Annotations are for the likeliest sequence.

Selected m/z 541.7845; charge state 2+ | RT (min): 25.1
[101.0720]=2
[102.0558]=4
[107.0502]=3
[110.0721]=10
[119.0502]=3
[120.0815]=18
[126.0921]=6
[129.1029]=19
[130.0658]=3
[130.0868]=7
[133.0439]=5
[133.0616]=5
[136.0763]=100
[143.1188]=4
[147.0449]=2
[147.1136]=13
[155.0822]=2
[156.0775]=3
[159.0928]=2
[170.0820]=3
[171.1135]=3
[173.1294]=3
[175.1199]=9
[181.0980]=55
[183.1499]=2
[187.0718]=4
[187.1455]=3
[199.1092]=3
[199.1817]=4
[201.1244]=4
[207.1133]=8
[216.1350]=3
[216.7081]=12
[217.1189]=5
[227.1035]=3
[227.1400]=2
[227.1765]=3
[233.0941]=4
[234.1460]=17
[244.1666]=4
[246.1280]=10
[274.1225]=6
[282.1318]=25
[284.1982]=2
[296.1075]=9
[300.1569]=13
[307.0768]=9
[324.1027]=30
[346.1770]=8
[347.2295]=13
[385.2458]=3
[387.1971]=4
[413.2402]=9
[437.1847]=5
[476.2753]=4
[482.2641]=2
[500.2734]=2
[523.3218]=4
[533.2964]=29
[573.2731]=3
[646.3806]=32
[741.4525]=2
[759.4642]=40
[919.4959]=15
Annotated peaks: imm. E = 102.0558; y1-H2O = 129.1029; y1-NH3 = 130.0868; imm. C(cam) = 133.0439; imm. Y = 136.0763; int(LG-CO) = 143.1188; y1 = 147.1136; int(LG) = 171.1135; int(LS-CO) = 173.1294; int(GE) = 187.0718; int(LL-CO) = 199.1817; int(LS) = 201.1244; y2-H2O = 216.1350; y2-NH3 = 217.1189; int(LL) = 227.1765; y2 = 234.1460; int(C(+57.02)L-CO) = 246.1280; int(C(+57.02)L) = 274.1225; int(LLG) = 284.1982; a2 = 296.1075; int(LGE) = 300.1569; b2 = 324.1027; y3 = 347.2295; int(LLGE) = 413.2402; b3 = 437.1847; y4 = 476.2753; y5 = 533.2964; y6 = 646.3806; y7-H2O = 741.4525; y7 = 759.4642; y8 = 919.4959
Putative peptide: YC(+57.02)LLGELSK
Confidence: 0.99
PTMs: carbamidomethylation on C2
Formula: C48H79N11O15S
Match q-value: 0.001
Precursor neutral mass: 1081.554 Da
Residues the ladder does not order: none

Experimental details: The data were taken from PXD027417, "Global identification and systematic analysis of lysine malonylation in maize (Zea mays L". Sample organism: Zea mays. Sample details: strain: Qingnong-11; material: young leaves; time: four-leaf stage; setting: greenhouse, 25 °C; extract: anti-malonyllysine antibody enrichment of tryptic peptides. Peptides were produced with trypsin as the protease. Recorded with HCD fragmentation (instrument: Q Exactive Plus).